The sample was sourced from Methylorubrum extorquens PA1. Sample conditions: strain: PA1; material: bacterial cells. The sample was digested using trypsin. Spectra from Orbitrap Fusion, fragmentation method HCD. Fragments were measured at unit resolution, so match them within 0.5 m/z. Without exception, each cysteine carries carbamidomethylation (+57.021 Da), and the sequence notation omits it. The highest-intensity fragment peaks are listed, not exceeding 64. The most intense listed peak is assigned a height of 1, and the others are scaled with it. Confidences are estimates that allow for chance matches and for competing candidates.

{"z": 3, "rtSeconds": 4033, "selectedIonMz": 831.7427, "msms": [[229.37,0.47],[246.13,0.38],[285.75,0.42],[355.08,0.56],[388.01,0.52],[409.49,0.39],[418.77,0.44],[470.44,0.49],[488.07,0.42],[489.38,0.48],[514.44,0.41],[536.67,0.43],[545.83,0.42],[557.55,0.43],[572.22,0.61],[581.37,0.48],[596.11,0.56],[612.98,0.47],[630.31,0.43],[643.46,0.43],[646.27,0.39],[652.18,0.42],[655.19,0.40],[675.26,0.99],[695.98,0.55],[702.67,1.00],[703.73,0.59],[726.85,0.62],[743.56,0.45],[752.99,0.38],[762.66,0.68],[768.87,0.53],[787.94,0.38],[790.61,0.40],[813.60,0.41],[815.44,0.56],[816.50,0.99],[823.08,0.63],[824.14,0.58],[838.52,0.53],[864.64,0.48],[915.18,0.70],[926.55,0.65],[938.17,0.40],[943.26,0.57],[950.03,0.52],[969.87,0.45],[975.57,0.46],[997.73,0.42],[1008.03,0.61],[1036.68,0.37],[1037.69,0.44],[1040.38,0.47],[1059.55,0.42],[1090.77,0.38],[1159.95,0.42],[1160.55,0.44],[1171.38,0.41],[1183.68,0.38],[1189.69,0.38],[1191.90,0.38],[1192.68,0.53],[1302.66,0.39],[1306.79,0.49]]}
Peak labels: y(4)+ at 489.38, y(7)+ +LNV at 815.44, y(8)+ +C at 975.57, y(12)++ at 702.67, b(10)++ at 545.83, b(12)+ +VL at 1302.66
Peptide candidates:
1) FVHQGMTSSDVLDTCLNVQLTK, 90%
Mods: only the fixed ones
Formula: C106H173N29O36S2
Error: +0.9 ppm
Intensity explained: 10%
Bonds covered: 5 of 21
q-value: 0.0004
Observed mass: 2492.206 Da